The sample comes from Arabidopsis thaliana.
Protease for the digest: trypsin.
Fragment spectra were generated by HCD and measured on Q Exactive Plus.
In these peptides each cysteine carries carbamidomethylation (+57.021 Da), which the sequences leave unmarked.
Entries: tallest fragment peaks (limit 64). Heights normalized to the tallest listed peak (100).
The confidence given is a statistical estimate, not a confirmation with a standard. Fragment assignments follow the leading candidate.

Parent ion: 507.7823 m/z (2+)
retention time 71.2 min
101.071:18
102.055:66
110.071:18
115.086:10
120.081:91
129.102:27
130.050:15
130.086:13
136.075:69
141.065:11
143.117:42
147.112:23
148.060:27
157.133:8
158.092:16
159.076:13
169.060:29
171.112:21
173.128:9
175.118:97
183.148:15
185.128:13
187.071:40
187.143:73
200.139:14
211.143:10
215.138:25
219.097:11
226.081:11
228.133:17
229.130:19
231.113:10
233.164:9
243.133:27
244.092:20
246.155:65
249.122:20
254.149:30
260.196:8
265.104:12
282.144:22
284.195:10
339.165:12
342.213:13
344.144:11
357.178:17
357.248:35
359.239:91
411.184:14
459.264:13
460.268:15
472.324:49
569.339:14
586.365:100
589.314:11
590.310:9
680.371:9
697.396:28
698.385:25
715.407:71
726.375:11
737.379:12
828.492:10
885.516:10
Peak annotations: 102.055 -> a1+, 143.117 -> int. GL-CO, 157.133 -> int. IA-CO, 158.092 -> y1-NH3+, 159.076 -> a2+, 169.060 -> b2-H2O+, 171.112 -> int. GL, 175.118 -> y1+, 185.128 -> int. IA, 187.071 -> b2+, 200.139 -> int. NI-CO, 215.138 -> int. LE-CO, 226.081 -> int. EN-H2O, 228.133 -> int. NI, 229.130 -> y2-NH3+, 243.133 -> int. LE, 244.092 -> int. EN, 246.155 -> y2+, 282.144 -> b3-H2O+, 339.165 -> int. LEN-H2O, 342.213 -> y3-NH3+, 357.178 -> int. LEN, 359.239 -> y3+, 411.184 -> b4-H2O+, 472.324 -> y4+, 569.339 -> y5-NH3+, 586.365 -> y5+, 697.396 -> y6-H2O+, 698.385 -> y6-NH3+, 715.407 -> y6+, 828.492 -> y7+, 885.516 -> y8+
Sequence: EGLENIIAR
ID confidence: 99%
Also possible: none close
PTMs: none
Molecular formula: C43H75N13O15
Calculated monoisotopic mass: 1013.5506 Da
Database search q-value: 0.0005
Measured neutral mass: 1013.550 Da
Peptide ends: one end was not made by the enzyme